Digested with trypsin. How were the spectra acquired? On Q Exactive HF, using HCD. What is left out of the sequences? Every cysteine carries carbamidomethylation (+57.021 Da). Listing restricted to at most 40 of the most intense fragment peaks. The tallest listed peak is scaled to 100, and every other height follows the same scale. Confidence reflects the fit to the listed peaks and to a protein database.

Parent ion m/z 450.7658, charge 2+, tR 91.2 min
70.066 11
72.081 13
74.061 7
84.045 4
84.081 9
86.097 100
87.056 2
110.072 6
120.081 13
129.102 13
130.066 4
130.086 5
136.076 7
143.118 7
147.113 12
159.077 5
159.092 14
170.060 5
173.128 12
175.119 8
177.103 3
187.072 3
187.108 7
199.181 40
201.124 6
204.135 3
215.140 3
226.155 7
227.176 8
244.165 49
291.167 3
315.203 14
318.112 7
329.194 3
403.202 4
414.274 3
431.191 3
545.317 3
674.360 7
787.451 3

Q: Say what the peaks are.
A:
P immonium: 70.066
E-H2O immonium: 84.045
K-NH3 immonium: 84.081
L/I immonium: 86.097
y1-H2O: 129.102
y1-NH3: 130.086
y1: 147.113
a2: 199.181
y2-H2O: 226.155
b2: 227.176
y2: 244.165
EMG internal: 318.112
y4: 414.274
y5: 545.317
y6: 674.360
y7: 787.451

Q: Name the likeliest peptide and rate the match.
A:
1) LIEMGIPK, probability 99%

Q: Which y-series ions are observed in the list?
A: y1, y2, y4, y5, y6 and y7.

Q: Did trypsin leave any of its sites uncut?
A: No site was missed.